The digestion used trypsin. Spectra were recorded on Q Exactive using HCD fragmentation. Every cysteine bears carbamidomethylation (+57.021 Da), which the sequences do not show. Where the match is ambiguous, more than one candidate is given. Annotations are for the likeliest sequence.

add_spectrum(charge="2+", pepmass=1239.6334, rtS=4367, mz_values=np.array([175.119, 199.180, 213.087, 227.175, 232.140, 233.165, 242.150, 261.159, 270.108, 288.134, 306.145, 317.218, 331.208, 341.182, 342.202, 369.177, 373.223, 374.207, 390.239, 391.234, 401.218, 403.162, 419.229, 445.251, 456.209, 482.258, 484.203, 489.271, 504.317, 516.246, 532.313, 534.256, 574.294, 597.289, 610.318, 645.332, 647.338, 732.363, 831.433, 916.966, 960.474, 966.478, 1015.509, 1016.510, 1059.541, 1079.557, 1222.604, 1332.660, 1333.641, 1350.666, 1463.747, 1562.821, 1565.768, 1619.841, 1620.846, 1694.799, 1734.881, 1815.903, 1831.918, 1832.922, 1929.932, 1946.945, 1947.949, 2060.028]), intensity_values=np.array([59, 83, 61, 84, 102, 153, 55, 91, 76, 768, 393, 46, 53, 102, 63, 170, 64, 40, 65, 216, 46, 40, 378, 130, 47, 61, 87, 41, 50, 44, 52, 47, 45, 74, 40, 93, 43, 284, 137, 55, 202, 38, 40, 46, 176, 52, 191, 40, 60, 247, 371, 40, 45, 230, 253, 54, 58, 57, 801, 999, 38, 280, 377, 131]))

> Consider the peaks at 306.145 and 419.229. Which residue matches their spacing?
The gap is 113.084, which matches leucine or isoleucine (L/I), residue mass 113.084.

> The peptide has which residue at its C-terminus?
The residue is arginine (R).

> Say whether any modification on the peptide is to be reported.
No, there is none to report.

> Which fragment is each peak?
175.119 y1 | 232.140 y2 | 331.208 y3 | 445.251 y4 | 574.294 y5 | 645.332 y6 | 732.363 y7 | 831.433 y8 | 960.474 y9 | 1059.541 y10 | 1222.604 y11 | 1350.666 y12 | 1463.747 y13 | 1562.821 y14 | 1619.841 y15 | 1831.918 y17 | 1946.945 y18 | 2060.028 y19 | 306.145 b3 | 419.229 b4 | 532.313 b5 | 647.338 b6 | 1015.509 b10 | 1332.660 y12-H2O | 1333.641 y12-NH3 | 1929.932 y18-NH3 | 288.134 b3-H2O | 401.218 b4-H2O | 1815.903 b17-H2O | 391.234 a4 | 504.317 a5 | 199.180 internal-II-CO | 213.087 internal-DP | 227.175 internal-II | 233.165 internal-FI-CO | 242.150 internal-IQ | 261.159 internal-FI | 270.108 internal-PDG | 342.202 internal-IID | 369.177 internal-PDGV | 482.258 internal-PDGVI | 489.271 internal-FIID | 610.318 internal-PDGVIQ | 1016.510 b10+i | 1620.846 y15+i | 1832.922 y17+i | 1947.949 y18+i

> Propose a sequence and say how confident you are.
GTFIIDPDGVIQYVEVSAENVGR, 0.99

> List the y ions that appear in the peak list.
y1, y2, y3, y4, y5, y6, y7, y8, y9, y10, y11, y12, y13, y14, y15, y17, y18 and y19.

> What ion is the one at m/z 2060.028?
m/z: 2060.028 | Ion: y19 | Description: the last 19 residues (IDPDGVIQYVEVSAENVGR), charge 1+